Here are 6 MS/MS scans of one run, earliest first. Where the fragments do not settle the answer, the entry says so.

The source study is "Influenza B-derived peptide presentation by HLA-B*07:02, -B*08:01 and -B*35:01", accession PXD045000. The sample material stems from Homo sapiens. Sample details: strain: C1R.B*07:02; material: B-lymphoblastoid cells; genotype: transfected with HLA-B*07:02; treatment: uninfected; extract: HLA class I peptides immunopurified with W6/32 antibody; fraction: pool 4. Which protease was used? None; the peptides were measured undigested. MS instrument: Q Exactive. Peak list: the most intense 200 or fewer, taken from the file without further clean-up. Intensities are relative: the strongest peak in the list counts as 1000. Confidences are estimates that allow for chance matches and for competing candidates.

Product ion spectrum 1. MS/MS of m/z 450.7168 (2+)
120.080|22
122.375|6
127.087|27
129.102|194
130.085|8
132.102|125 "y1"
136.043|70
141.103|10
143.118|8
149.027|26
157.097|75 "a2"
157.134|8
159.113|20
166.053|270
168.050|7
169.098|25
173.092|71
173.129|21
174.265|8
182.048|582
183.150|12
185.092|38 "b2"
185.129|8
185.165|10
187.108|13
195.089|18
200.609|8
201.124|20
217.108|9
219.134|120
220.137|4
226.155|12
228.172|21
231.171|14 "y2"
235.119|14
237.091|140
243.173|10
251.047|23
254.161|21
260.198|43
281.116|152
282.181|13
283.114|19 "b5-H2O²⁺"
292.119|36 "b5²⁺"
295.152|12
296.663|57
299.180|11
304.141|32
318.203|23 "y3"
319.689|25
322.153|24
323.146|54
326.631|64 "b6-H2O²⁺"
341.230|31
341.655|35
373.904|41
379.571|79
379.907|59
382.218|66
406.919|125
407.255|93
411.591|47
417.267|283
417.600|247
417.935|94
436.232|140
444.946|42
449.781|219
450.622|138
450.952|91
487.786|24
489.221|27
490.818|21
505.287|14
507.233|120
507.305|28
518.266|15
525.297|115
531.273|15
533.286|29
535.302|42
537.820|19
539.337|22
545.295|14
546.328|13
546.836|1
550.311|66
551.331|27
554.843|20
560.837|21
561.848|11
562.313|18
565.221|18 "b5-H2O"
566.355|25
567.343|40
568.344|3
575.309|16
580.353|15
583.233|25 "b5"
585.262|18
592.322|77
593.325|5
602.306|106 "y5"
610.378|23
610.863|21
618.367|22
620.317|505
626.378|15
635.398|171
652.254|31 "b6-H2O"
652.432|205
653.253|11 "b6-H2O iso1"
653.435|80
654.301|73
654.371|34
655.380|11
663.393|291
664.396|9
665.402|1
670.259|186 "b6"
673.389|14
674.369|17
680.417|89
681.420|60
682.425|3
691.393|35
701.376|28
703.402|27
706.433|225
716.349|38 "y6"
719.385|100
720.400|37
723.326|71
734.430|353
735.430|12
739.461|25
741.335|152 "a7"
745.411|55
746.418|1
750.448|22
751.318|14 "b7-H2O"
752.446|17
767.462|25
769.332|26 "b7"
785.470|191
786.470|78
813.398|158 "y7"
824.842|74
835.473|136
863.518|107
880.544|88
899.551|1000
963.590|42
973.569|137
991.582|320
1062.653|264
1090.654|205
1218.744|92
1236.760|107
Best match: SPNM(+15.99)HSVL, 90%

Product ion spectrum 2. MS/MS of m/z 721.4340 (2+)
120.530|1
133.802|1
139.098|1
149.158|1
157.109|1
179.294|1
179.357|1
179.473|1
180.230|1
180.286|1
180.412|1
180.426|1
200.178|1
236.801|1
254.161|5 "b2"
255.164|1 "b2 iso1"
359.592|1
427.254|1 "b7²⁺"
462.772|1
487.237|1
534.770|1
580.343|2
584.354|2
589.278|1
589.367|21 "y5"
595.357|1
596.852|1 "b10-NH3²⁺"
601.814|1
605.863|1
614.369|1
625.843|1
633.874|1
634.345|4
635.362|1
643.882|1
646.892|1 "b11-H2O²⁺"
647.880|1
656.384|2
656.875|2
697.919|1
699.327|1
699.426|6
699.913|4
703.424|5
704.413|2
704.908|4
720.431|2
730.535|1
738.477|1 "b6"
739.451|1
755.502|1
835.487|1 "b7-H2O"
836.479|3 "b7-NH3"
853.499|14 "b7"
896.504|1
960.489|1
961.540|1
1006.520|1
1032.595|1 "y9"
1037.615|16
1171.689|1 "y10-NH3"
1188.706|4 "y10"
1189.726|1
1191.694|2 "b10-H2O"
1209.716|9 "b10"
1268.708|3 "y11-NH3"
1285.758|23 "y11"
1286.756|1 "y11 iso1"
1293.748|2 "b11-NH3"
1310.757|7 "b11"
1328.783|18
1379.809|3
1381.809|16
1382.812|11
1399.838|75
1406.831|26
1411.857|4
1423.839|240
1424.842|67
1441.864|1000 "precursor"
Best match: RPRLSKDSIRTL, 60%

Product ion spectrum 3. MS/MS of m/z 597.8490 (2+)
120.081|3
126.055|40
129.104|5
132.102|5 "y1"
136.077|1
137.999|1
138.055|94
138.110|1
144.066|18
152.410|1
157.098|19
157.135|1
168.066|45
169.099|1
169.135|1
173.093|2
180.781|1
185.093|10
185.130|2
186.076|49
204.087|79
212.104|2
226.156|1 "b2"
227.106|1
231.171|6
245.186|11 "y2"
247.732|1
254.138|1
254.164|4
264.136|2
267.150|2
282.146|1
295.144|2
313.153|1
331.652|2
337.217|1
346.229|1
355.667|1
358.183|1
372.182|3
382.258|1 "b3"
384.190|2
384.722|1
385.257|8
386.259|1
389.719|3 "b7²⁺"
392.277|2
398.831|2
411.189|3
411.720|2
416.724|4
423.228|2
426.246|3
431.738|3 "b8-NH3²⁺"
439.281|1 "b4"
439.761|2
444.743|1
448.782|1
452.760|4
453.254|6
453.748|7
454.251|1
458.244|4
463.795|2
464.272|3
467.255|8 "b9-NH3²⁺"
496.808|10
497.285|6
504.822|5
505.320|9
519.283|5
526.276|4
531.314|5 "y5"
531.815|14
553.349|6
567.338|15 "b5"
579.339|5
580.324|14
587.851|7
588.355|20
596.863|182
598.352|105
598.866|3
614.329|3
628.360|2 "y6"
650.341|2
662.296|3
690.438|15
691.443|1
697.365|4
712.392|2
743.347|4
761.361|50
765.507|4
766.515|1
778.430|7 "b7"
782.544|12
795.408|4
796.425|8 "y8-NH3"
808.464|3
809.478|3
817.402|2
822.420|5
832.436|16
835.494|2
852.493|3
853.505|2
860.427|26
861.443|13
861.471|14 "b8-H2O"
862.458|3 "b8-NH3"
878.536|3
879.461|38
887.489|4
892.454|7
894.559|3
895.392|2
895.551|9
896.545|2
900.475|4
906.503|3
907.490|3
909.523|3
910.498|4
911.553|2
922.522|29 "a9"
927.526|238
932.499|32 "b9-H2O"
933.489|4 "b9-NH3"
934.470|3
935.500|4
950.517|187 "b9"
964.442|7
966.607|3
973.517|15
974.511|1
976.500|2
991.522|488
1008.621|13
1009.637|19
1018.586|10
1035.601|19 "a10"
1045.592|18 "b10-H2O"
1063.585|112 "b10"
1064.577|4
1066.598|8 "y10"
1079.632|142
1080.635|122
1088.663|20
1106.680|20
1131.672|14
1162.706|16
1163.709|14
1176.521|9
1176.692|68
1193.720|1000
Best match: KPRGQPNTALL, 90%
Further peaks fit a co-eluting peptide: SPPELKRPRL, charge 2, m/z 596.86; its peaks: b2 (185.093), b3 (282.146), y3 (385.257), b4 (411.189), b7 (808.464)

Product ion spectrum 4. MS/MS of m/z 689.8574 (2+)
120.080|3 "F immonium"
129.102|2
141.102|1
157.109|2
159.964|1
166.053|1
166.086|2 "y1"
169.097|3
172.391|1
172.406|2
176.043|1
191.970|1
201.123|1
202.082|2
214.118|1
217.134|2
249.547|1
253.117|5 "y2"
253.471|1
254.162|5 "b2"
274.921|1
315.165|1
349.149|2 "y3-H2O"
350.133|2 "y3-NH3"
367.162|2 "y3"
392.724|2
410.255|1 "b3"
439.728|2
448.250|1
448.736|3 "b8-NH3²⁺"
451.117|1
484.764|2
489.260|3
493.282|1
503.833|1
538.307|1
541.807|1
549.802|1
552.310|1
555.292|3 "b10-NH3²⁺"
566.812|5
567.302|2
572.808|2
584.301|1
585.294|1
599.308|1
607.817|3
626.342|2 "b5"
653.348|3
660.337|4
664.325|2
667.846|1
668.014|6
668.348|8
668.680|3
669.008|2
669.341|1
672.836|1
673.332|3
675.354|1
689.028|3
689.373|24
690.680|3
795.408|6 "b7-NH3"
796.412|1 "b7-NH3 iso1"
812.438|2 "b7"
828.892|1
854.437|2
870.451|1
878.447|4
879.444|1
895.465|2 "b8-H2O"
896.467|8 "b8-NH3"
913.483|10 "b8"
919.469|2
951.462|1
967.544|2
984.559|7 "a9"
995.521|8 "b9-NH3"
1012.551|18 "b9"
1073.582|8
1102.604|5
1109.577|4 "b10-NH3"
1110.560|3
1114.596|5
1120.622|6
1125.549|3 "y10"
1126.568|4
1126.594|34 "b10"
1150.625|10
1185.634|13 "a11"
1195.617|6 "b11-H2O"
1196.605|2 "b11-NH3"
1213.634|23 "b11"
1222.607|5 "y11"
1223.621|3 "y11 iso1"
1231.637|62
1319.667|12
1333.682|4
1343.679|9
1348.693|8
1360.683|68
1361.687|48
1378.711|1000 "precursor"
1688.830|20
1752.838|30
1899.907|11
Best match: RPRSESVTVNSF, 90%

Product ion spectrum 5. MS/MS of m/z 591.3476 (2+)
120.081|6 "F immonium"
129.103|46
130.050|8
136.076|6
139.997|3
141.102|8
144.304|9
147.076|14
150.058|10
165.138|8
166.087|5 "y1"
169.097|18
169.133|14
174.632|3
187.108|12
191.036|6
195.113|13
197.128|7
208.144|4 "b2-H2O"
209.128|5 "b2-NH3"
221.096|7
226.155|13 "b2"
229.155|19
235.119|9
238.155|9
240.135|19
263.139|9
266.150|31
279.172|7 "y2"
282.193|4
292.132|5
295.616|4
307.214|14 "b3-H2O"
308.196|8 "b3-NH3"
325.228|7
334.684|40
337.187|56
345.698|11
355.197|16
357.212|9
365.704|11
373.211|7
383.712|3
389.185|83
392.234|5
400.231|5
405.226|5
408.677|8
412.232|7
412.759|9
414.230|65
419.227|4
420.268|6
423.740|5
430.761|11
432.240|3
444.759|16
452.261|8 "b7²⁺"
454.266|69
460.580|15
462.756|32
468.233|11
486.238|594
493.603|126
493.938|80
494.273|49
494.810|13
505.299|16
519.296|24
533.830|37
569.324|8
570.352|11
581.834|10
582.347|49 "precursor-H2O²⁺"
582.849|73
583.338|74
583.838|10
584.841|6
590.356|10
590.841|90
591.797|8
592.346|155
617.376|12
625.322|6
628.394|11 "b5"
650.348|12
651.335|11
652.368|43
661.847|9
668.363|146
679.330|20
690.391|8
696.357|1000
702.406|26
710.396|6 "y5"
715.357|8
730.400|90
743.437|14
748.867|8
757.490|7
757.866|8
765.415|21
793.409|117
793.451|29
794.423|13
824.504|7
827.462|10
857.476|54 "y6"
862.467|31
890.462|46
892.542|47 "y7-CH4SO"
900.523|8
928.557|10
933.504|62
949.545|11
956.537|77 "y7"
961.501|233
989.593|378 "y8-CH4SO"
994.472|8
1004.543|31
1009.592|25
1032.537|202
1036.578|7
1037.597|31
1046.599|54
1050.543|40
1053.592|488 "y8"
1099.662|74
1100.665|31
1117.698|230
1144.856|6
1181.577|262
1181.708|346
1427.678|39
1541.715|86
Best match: KPVFRKM(+15.99)LF, 90%

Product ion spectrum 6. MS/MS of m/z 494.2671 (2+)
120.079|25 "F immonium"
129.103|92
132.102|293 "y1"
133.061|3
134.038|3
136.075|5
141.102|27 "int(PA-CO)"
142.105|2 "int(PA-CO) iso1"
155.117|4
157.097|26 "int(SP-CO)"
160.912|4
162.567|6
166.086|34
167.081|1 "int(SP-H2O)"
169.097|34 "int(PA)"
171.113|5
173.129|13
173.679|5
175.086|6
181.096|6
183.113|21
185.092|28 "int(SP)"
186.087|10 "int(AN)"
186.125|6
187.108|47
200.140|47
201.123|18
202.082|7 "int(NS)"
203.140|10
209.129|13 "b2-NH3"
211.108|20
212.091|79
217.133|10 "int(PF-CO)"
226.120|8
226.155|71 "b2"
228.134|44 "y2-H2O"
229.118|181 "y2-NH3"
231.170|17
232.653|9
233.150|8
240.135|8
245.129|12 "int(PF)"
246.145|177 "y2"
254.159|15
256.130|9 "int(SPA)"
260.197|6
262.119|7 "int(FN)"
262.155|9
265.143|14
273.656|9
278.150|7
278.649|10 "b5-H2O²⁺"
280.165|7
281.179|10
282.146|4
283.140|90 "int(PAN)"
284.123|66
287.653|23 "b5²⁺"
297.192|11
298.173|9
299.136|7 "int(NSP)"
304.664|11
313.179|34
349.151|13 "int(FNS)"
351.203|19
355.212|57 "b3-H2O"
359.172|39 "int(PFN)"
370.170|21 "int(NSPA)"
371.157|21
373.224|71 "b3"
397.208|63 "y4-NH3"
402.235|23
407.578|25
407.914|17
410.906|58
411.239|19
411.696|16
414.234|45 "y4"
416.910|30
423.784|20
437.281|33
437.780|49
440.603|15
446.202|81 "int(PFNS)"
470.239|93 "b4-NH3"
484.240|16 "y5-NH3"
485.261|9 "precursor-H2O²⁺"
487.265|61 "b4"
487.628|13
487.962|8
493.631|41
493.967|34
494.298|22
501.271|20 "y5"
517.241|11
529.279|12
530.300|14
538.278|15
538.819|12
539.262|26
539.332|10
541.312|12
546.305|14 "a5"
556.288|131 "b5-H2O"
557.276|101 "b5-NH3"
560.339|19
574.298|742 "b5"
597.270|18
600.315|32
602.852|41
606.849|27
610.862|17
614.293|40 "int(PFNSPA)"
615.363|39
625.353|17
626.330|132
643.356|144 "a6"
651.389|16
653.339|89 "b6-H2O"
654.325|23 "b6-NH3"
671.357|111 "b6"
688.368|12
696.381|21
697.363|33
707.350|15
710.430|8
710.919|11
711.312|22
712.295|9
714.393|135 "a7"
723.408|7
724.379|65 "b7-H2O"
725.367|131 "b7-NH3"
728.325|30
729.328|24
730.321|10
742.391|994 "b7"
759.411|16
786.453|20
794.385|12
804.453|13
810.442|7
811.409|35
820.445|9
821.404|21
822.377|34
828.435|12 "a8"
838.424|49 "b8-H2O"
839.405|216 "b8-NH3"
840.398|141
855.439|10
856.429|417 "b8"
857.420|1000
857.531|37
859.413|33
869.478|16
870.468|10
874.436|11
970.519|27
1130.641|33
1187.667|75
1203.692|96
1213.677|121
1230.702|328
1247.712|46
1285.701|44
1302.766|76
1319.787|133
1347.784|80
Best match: KPFNSPANL, 99%